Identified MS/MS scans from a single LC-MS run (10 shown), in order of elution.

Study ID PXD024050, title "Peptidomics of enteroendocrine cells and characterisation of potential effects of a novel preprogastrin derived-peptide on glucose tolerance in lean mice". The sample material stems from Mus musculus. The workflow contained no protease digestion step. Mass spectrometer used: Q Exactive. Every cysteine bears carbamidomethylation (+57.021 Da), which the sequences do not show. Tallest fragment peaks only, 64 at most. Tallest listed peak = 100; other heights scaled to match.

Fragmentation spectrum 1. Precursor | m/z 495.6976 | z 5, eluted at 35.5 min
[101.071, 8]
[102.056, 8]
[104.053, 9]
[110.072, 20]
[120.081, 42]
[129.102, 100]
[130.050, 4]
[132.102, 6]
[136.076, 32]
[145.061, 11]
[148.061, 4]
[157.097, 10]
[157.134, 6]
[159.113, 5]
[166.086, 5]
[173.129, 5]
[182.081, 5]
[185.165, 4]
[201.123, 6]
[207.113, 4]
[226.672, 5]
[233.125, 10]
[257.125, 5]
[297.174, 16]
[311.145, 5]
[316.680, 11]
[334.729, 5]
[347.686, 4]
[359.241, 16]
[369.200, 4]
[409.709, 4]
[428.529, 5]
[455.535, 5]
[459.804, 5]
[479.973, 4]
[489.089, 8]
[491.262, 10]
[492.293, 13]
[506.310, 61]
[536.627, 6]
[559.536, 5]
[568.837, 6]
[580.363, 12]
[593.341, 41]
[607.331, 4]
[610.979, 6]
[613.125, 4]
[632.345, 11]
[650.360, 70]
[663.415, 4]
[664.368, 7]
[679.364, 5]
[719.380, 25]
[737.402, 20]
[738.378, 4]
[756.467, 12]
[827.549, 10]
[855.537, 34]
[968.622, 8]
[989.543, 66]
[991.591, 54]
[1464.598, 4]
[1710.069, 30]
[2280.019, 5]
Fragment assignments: y3 +RLA (359.241) | y4 +F (506.310) | y5 +S (593.341) | y5++ (297.174) | y6 +G (650.360) | y7 +S (737.402) | y7++ (369.200) | y20++ (989.543) | b7 (756.467) | b8 +V (855.537) | b9 +L (968.622) | b12++ +KQT (663.415) | y6-H2O (632.345) | y6-H2O++ (316.680) | y7-H2O (719.380) | a8 (827.549) | precursor-NH3^5 (492.293) | int(GV-CO) (129.102) | int(SG) (145.061) | int(GV) (157.097) | int(VT-CO) (173.129) | int(VT) (201.123) | imm. Q (101.071) | imm. F (120.081)
Sequence: KRLVTTGVLKQTKGVGASGSFRLA
Chance of being right: 0.90
Not ruled out: n/a
Precursor error: +0.9 ppm
Intensity explained: 64%
Observed mass: 2473.452 Da
Order not fixed by the main ion series: K1-V4, T5-G7, K10-T12, K13-A17, R22-A24

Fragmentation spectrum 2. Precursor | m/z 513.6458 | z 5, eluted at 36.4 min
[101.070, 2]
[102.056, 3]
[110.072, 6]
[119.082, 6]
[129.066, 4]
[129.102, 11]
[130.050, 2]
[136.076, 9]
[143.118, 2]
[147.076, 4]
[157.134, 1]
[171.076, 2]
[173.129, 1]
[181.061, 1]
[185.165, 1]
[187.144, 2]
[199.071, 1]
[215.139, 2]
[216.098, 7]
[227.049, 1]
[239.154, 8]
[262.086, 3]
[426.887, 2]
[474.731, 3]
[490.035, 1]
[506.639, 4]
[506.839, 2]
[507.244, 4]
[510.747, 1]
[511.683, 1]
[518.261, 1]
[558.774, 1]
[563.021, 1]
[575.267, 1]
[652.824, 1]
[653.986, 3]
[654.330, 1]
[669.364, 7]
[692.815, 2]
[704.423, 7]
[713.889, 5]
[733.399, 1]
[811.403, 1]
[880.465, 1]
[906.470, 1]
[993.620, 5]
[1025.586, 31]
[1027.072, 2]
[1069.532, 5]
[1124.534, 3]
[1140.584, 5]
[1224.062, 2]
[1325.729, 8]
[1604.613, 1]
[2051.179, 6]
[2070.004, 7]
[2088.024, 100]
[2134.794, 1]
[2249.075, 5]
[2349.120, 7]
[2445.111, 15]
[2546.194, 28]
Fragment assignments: y6 (704.423) | y8 +SD (906.470) | y9 +Y (1069.532) | y10 +A (1140.584) | y18 (2088.024) | y19++ +C (1124.534) | y20 +T (2349.120) | b2 +TN (216.098) | y1-H2O (129.102) | y18-H2O (2070.004) | y21-H2O (2445.111) | b2-NH3 (199.071) | int(TC) (262.086) | imm. E (102.056) | imm. H (110.072) | imm. Y (136.076)
Sequence: TNTCPADREIEHAYSDAAKRMK
Chance of being right: 0.90
Not ruled out: n/a
Precursor error: +0.7 ppm
Intensity explained: 52%
Taxon: Mus musculus
Observed mass: 2563.193 Da
Order not fixed by the main ion series: T1-N2, P5-H12, S15-D16, A17-K22

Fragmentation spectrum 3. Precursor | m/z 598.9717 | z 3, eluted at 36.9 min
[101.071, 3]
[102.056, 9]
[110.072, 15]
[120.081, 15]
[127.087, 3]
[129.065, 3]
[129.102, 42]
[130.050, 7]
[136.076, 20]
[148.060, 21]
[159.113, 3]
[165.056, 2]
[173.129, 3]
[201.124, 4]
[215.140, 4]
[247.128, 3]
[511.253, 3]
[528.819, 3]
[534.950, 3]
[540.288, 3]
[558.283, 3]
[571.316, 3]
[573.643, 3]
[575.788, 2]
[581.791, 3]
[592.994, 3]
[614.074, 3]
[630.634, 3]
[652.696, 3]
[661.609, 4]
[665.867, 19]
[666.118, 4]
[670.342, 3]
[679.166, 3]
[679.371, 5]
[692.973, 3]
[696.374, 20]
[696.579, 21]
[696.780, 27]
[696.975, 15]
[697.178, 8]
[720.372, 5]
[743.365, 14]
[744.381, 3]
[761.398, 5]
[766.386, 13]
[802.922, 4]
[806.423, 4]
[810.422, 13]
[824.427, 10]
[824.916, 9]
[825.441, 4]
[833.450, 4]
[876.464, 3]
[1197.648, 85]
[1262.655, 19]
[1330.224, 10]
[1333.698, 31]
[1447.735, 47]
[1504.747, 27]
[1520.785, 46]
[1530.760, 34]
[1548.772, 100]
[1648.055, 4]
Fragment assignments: y1 +E (148.060) | y2 +V (247.128) | b5 (571.316) | b7 +GD (743.365) | b11 (1262.655) | b12 +A (1333.698) | b13 +N (1447.735) | b14 +T (1548.772) | b15++ +V (824.427) | y1-H2O (130.050) | b14-H2O (1530.760) | b14-NH3++ (766.386) | a2 (159.113) | a14 (1520.785) | imm. E (102.056) | imm. Y (136.076)
Sequence: SVRVEGDSRYIANTVE
Chance of being right: 0.90
Not ruled out: n/a
Precursor error: +1.4 ppm
Intensity explained: 46%
Taxon: Mus musculus
Observed mass: 1793.893 Da
Order not fixed by the main ion series: S1-E5, G6-D7, S8-I11

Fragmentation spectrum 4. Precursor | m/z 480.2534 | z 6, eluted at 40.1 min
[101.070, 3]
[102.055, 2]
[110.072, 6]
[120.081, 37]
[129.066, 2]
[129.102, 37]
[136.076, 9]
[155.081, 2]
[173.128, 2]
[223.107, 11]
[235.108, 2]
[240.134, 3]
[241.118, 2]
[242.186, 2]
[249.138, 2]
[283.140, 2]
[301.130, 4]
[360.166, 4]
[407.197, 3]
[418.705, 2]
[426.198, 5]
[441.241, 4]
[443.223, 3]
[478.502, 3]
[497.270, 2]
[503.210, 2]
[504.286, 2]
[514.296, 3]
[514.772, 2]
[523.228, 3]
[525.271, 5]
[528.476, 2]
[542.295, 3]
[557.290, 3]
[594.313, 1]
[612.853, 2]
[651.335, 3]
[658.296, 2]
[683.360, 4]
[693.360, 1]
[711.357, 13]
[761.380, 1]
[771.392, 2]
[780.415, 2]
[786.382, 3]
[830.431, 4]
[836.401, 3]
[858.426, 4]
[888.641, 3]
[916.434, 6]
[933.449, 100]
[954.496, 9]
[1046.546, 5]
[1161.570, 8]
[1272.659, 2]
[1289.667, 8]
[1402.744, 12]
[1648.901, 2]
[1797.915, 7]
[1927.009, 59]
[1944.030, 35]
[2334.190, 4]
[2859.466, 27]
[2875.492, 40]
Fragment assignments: y2 +FG (223.107) | y3 +H (360.166) | y4 +Y (523.228) | y7 +GQK (836.401) | y7++ (418.705) | y8 +P (933.449) | b4 (443.223) | b5 +V (542.295) | b16 (1944.030) | y8-NH3 (916.434) | b2-H2O (240.134) | b2-NH3 (241.118) | b4-NH3 (426.198) | b5-NH3 (525.271) | b8-NH3++ (441.241) | b9-NH3++ (514.772) | b14-NH3 (1648.901) | b16-NH3 (1927.009) | a5 (514.296) | int(PG) (155.081) | int(LK) (242.186) | int(PGQ) (283.140) | int(YH) (301.130) | int(PGQKYH) (711.357) | imm. Q (101.070) | imm. E (102.055) | imm. H (110.072) | imm. F (120.081) | imm. Y (136.076)
Sequence: KEQGVLKDFLKNHKYDPGQKYHFG
Chance of being right: 0.90
Not ruled out: n/a
Precursor error: -0.1 ppm
Intensity explained: 61%
Taxon: Mus musculus
Observed mass: 2875.477 Da
Order not fixed by the main ion series: K1-G4, L6-D16, G18-K20, F23-G24

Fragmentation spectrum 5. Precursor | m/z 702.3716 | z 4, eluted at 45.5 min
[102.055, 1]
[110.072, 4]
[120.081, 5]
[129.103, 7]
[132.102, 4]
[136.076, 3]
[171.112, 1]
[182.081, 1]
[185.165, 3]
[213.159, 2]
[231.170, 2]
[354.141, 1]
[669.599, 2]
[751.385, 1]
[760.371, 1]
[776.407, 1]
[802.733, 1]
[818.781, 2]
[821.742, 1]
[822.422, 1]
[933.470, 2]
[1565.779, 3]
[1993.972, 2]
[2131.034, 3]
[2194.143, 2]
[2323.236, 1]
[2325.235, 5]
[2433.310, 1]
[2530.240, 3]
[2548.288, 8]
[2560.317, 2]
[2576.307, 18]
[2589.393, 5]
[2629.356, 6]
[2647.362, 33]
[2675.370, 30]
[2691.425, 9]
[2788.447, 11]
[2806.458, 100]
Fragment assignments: y1 +L (132.102) | y2 +V (231.170) | y20 (2325.235) | y23 +THK (2691.425) | b3 +DTH (354.141) | b13 (1565.779) | b17 (1993.972) | b18 +H (2131.034) | b20+++ +FK (802.733) | b21+++ +G (821.742) | b22 +L (2576.307) | b23 +V (2675.370) | y2-H2O (213.159) | a23 (2647.362) | precursor (2806.458) | imm. E (102.055) | imm. H (110.072) | imm. F (120.081)
Sequence: DTHKSEIAHRFKDLGEEHFKGLVL
Chance of being right: 0.90
Not ruled out: n/a
Precursor error: +0.4 ppm
Intensity explained: 78%
Taxon: Bos taurus
Observed mass: 2805.457 Da
Order not fixed by the main ion series: T2-H3, S5-D13, L14-E17, F19-K20

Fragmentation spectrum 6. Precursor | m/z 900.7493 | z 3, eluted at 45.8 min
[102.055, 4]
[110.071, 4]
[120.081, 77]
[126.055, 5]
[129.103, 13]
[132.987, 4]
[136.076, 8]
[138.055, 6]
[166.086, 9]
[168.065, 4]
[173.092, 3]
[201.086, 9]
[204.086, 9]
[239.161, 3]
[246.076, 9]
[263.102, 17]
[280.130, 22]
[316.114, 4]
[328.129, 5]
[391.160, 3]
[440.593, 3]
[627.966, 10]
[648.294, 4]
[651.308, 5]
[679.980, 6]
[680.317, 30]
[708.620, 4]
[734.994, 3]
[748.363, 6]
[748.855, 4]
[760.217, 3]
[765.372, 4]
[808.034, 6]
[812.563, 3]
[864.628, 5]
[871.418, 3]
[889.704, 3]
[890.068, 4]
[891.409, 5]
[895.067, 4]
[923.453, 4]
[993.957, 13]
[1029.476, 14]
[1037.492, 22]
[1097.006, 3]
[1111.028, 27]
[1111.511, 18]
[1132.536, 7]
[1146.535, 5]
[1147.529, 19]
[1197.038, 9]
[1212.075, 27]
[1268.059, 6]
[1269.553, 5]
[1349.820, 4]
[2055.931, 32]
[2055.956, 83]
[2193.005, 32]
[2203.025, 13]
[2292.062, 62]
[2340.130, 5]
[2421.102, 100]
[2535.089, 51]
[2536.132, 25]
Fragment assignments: y1 +F (166.086) | y2 +N (280.130) | b10++ (648.294) | b12++ +TV (748.363) | b17++ (993.957) | b18++ +S (1037.492) | b19++ +F (1111.028) | b20 +A (2292.062) | b20++ (1146.535) | b21 +E (2421.102) | b22++ +N (1268.059) | y2-NH3 (263.102) | y3-H2O (391.160) | b15-NH3++ (891.409) | b18-H2O (2055.956) | b19-H2O (2203.025) | precursor-NH3+++ (895.067) | int(AE-CO) (173.092) | int(AE) (201.086) | imm. E (102.055) | imm. H (110.071) | imm. F (120.081)
Sequence: (ac)-MEEQQRARSHTVTTTTSSFAENF
Chance of being right: 0.90
Not ruled out: n/a
Precursor error: +0.6 ppm
Intensity explained: 54%
Taxon: Mus musculus
Observed mass: 2699.226 Da
Order not fixed by the main ion series: M1-H10, T11-V12, T13-S17

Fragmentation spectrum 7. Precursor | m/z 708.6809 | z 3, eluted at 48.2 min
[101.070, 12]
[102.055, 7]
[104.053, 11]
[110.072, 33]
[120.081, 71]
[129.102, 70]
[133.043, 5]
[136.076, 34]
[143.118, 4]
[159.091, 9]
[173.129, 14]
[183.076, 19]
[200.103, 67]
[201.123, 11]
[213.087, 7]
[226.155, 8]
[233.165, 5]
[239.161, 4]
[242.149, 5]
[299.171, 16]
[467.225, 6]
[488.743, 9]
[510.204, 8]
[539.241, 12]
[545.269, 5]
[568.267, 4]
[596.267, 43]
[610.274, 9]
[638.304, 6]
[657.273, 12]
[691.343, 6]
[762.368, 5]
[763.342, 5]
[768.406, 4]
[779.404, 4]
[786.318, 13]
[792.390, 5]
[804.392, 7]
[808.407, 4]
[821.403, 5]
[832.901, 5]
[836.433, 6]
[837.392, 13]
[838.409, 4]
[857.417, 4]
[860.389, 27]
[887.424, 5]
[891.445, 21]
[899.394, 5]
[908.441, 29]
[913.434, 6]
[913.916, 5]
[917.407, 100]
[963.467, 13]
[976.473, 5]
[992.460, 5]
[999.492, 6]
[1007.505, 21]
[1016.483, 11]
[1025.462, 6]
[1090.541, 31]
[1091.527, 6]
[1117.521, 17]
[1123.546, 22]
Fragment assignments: y4 (545.269) | y8 (860.389) | y9 +G (917.407) | y10 +V (1016.483) | y11 +T (1117.521) | y18++ (913.434) | b2 +AQ (200.103) | b3 +V (299.171) | b8 (837.392) | b9 +A (908.441) | b10 +V (1007.505) | y9-H2O (899.394) | b2-NH3 (183.076) | b11-H2O (1090.541) | b11-NH3 (1091.527) | int(VT-CO) (173.129) | int(VT) (201.123) | imm. Q (101.070) | imm. E (102.055) | imm. M (104.053) | imm. H (110.072) | imm. F (120.081)
Sequence: AQVMGNHVAVTVGGSNGHFEL
Chance of being right: 0.90
Not ruled out: n/a
Precursor error: -0.4 ppm
Intensity explained: 56%
Observed mass: 2123.021 Da
Order not fixed by the main ion series: A1-Q2, M4-V8, G14-G17, H18-L21

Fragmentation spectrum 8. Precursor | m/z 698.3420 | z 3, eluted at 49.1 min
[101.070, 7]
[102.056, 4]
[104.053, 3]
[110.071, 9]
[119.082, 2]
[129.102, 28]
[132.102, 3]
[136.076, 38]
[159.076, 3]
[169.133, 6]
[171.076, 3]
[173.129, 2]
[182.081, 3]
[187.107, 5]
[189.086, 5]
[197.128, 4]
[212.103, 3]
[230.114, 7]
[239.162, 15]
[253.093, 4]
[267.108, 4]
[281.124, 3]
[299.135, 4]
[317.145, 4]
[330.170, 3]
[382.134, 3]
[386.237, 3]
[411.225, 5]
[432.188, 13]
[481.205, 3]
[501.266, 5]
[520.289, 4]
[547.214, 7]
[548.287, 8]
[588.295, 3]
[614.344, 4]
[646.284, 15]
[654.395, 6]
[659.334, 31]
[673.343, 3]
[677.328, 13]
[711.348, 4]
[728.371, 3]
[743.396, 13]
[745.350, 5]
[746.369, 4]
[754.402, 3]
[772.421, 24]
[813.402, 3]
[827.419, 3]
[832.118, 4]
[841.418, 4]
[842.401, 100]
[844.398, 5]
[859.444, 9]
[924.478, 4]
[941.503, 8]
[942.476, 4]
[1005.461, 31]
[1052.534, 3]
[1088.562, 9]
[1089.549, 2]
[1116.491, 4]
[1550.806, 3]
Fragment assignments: y3 +HEF (432.188) | y4 +D (547.214) | y5 +V (646.284) | y6 +V (745.350) | y7 +P (842.401) | y8 +Y (1005.461) | b2 +SA (159.076) | b4 +KV (386.237) | b6 +SD (588.295) | b7 +A (659.334) | b7++ (330.170) | b8 +I (772.421) | b9 +S (859.444) | b11 +TQ (1088.562) | y9-NH3 (1116.491) | b8-H2O (754.402) | b10-H2O (942.476) | int(PV-CO) (169.133) | int(ST-H2O) (171.076) | int(VS) (187.107) | int(ST) (189.086) | int(PV) (197.128) | int(TQ-H2O) (212.103) | int(TQ) (230.114) | int(DH) (253.093) | int(HE) (267.108) | int(STQ-H2O) (299.135) | int(STQ) (317.145) | int(DHE) (382.134) | int(PVVD) (411.225) | int(VDHE) (481.205) | int(PVVDHE) (677.328) | imm. Q (101.070) | imm. E (102.056) | imm. H (110.071) | imm. Y (136.076)
Sequence: SAKVSDAISTQYPVVDHEF
Chance of being right: 0.99
Not ruled out: n/a
Precursor error: -3.4 ppm
Intensity explained: 72%
Taxon: Mus musculus
Observed mass: 2092.004 Da
Order not fixed by the main ion series: S1-A2, K3-V4, S5-D6, T10-Q11, H17-F19

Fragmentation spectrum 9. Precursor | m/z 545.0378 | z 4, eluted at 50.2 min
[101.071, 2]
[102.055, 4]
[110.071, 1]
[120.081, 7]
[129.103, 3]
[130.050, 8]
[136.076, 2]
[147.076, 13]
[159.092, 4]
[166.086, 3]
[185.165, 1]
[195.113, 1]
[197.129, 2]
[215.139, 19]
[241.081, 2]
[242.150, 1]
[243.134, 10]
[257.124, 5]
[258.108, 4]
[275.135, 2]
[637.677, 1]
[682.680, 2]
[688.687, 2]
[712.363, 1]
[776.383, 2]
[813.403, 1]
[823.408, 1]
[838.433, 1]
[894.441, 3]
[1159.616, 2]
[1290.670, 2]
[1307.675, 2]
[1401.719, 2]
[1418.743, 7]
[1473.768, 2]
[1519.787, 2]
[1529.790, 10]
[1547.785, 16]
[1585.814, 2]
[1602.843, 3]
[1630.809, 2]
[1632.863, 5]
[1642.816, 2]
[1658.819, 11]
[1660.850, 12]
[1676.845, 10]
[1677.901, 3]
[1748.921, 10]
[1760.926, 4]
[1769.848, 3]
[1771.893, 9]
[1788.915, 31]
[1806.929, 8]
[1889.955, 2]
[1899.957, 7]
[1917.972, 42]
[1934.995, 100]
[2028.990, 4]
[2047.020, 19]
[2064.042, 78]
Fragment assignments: y1 +Q (147.076) | y2 +Q (275.135) | y9 (1159.616) | y15 (1748.921) | y16 +W (1934.995) | y17 +E (2064.042) | y17+++ (688.687) | b2 +IE (243.134) | b12 (1401.719) | b14 +MK (1660.850) | y1-NH3 (130.050) | y2-H2O (257.124) | y2-NH3 (258.108) | y16-NH3 (1917.972) | y17-NH3 (2047.020) | b15-H2O (1771.893) | a2 (215.139) | int(LQ) (242.150) | imm. Q (101.071) | imm. E (102.055) | imm. F (120.081) | imm. W (159.092)
Sequence: IEWFRAGSALNRMKELQQ
Chance of being right: 0.90
Not ruled out: n/a
Precursor error: +0.4 ppm
Intensity explained: 68%
Taxon: Mus musculus
Observed mass: 2176.122 Da
Order not fixed by the main ion series: F4-A9, L10-R12, M13-K14, E15-L16

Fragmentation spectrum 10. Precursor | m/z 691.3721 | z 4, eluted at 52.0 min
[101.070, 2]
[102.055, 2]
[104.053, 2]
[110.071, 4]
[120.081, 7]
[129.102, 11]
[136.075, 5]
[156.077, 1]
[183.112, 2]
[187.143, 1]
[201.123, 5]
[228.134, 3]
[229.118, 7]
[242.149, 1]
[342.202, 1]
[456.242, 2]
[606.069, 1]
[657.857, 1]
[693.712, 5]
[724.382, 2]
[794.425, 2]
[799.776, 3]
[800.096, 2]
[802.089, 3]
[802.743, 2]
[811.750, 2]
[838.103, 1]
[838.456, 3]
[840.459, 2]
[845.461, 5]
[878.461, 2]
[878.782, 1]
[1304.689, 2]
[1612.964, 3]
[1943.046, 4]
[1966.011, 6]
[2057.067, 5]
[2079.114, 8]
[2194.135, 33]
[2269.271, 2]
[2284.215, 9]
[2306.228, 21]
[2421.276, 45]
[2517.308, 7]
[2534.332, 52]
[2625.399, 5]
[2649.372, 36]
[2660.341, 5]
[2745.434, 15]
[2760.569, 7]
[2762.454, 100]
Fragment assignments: y1 +H (156.077) | y13++ (724.382) | y17 (1966.011) | y18 +L (2079.114) | y18+++ (693.712) | y19 +D (2194.135) | y21 +NL (2421.276) | y21++++ (606.069) | y22 +L (2534.332) | y22+++ (845.461) | y23 +D (2649.372) | b2 +LD (229.118) | b3 +L (342.202) | b4 +N (456.242) | y22-NH3 (2517.308) | a2 (201.123) | precursor (2762.454) | int(LN) (228.134) | imm. Q (101.070) | imm. E (102.055) | imm. H (110.071) | imm. F (120.081)
Sequence: LDLNLDLSKFRLPQPSSGRESPRH
Chance of being right: 0.90
Not ruled out: n/a
Precursor error: -1.1 ppm
Intensity explained: 73%
Taxon: Mus musculus
Observed mass: 2761.459 Da
Order not fixed by the main ion series: S8-R11, L12-R23